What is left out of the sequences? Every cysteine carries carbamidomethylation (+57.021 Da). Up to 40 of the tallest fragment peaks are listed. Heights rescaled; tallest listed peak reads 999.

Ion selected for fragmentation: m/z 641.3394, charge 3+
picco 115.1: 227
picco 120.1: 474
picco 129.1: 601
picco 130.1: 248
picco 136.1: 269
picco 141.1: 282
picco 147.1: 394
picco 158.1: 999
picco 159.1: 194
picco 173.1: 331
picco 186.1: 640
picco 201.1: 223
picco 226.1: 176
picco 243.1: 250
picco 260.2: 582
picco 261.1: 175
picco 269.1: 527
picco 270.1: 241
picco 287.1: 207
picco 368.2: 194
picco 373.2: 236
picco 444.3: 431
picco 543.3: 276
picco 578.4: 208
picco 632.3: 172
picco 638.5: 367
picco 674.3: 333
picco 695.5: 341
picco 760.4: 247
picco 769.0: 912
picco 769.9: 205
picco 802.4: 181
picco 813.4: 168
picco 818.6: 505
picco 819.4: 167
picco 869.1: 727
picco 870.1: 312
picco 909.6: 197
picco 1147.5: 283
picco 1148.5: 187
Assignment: NATVFNKDTEQMVAILK
Probability correct: 0.99
Not ruled out: none in contention
Molecular formula: C84H140N22O27S | Theoretical neutral mass: 1920.9979 Da | Matched intensity: 72% | Protein: Pre-mRNA-processing factor 19 (Prp19, Q7KLW9) | Precursor neutral mass: 1920.996 Da
Peaks accounted for:
  158.1 a2
  769.0 y13++
  869.1 y15++
  186.1 b2
  129.1 y1-H2O
  260.2 y2
  269.1 b3-H2O
  818.6 y14++
  120.1 imm. F
  444.3 y4
  147.1 y1
  638.5 y11++
  695.5 y12++
  674.3 y6
  1147.5 y10
  543.3 y5
  243.1 y2-NH3
  760.4 y13-NH3++ or y13-H2O++
  373.2 y3
  287.1 b3
  368.2 b4-H2O
  1148.5 y10 13C
  802.4 y7

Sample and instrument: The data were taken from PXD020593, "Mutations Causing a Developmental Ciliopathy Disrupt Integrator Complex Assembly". Species listed for the study: Drosophila melanogaster and Homo sapiens. Sample details: strain: S2. Digestion protease: trypsin. The data come from Orbitrap Fusion. Fragment m/z values are accurate only to about 0.5.